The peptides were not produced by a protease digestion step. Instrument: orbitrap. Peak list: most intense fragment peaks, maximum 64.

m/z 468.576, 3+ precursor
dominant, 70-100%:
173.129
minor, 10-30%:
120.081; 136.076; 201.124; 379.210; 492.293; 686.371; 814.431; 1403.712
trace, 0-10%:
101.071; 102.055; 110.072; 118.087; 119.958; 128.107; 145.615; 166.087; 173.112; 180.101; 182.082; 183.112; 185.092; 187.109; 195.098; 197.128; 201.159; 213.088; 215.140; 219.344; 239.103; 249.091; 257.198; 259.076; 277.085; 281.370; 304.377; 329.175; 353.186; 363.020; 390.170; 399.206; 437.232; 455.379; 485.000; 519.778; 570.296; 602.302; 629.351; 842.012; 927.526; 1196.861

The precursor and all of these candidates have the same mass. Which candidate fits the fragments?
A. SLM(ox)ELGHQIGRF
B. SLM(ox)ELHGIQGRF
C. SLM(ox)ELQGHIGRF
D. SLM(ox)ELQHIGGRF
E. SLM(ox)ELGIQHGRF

C. How many b and y ions does each candidate match? 7 for A, 6 for B, 9 for C, 7 for D and 6 for E.

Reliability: very strong
Ion assignments:
166.09	y1
379.21	y3
492.29	y4
629.35	y5
686.37	y6
814.43	y7
927.53	y8
602.30	y10++
201.12	b2
399.21	y7-NH3++
519.78	y9-H2O++
183.11	b2-H2O
173.13	a2
1403.71	parent
249.09	int M(ox)E-CO
259.08	int M(ox)E-H2O
277.09	int M(ox)E
390.17	int LM(ox)E
101.07	immonium Q
102.06	immonium E
110.07	immonium H
120.08	immonium F